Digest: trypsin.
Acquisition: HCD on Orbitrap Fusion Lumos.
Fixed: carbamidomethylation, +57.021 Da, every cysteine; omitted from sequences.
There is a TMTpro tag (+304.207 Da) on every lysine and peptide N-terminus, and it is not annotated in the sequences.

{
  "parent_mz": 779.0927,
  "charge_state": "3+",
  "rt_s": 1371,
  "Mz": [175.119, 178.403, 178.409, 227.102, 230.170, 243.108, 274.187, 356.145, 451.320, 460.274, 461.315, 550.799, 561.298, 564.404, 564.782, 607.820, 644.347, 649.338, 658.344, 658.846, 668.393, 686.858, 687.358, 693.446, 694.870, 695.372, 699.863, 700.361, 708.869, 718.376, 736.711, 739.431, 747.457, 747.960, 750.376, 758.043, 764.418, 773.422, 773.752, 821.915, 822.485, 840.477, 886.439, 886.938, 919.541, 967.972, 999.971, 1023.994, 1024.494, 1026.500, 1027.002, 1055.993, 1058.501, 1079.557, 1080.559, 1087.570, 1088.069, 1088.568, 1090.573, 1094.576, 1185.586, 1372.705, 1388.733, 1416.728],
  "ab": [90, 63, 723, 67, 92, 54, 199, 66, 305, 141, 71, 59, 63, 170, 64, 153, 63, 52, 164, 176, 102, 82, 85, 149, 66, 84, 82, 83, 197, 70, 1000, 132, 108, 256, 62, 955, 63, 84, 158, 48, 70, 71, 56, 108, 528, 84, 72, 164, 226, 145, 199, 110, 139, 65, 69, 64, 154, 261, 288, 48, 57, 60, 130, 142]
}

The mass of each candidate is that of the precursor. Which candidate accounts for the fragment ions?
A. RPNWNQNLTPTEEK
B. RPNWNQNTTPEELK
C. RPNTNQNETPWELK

B = RPNWNQNTTPEELK. The b and y ion matches total 4 for A, 14 for B and 6 for C.

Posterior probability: 99%
Peaks accounted for:
356.15: PEE internal
451.32: y1
460.27: y5(2+)
461.32: b1
550.80: b6(2+)
564.40: y2
607.82: b7(2+)
649.34: b8-H2O(2+)
658.34: b8(2+)
658.85: b8(2+) iso1
693.45: y3
699.86: b9-H2O(2+)
700.36: b9-NH3(2+)
708.87: b9(2+)
773.42: precursor-NH3(3+)
773.75: precursor-NH3(3+) iso1
821.92: b11(2+)
822.49: y4
840.48: b4-H2O
886.44: b12(2+)
886.94: b12(2+) iso1
919.54: y5
1388.73: a9
1416.73: b9